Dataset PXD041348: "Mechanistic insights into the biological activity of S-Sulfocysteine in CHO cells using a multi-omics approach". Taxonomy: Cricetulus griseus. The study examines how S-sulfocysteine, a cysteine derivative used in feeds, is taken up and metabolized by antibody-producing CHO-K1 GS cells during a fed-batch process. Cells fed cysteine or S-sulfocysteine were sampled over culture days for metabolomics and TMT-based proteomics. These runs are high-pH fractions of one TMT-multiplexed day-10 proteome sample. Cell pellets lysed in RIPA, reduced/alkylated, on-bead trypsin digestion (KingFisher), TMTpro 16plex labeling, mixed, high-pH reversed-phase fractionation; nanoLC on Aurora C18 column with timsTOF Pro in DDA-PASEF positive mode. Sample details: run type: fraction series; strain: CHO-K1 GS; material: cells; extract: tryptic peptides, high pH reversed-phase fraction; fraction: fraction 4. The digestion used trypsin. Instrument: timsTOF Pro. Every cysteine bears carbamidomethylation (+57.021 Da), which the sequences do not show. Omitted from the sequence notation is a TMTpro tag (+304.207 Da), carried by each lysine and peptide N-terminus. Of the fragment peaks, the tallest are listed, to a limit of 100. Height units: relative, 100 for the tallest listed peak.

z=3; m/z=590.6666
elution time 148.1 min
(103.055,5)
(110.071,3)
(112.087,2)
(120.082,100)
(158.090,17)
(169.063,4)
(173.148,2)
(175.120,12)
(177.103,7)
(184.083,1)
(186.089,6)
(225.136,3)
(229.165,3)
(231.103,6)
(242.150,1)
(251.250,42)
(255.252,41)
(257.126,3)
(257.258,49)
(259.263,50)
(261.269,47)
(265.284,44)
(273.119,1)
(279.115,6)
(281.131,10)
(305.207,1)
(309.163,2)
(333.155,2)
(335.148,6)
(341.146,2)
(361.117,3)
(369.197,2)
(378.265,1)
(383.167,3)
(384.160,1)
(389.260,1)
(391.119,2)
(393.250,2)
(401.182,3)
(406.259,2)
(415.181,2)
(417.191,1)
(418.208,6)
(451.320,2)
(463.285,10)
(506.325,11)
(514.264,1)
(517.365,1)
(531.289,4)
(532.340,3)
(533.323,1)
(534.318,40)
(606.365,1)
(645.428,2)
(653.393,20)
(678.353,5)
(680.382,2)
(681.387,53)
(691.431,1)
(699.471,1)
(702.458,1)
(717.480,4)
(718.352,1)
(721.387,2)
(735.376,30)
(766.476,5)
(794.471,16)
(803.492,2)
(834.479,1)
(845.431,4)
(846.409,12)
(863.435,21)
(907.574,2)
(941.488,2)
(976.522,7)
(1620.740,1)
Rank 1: TGAFLLQGFIQDR
Confidence: 99%
PTMs: only the fixed ones; Elemental formula: C75[13C]7H129N19[15N]2O22; Precursor mass error: -1.0 ppm; Bonds covered: 11 of 12; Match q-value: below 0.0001; Measured neutral mass: 1768.978 Da
Identified fragments: 112.087 (R-NH3 immonium) | 120.082 (F immonium) | 158.090 (y1-NH3) | 175.120 (y1) | 242.150 (int(LQ)) | 273.119 (y2-NH3) | 333.155 (int(QGF)) | 378.265 (a1) | 401.182 (y3-NH3) | 406.259 (b1) | 418.208 (y3) | 463.285 (b2) | 506.325 (a3) | 514.264 (y4-NH3) | 531.289 (y4) | 534.318 (b3) | 653.393 (a4) | 678.353 (y5) | 681.387 (b4) | 718.352 (y6-NH3) | 735.376 (y6) | 766.476 (a5) | 794.471 (b5) | 845.431 (y7-H2O) | 846.409 (y7-NH3) | 863.435 (y7) | 907.574 (b6) | 976.522 (y8)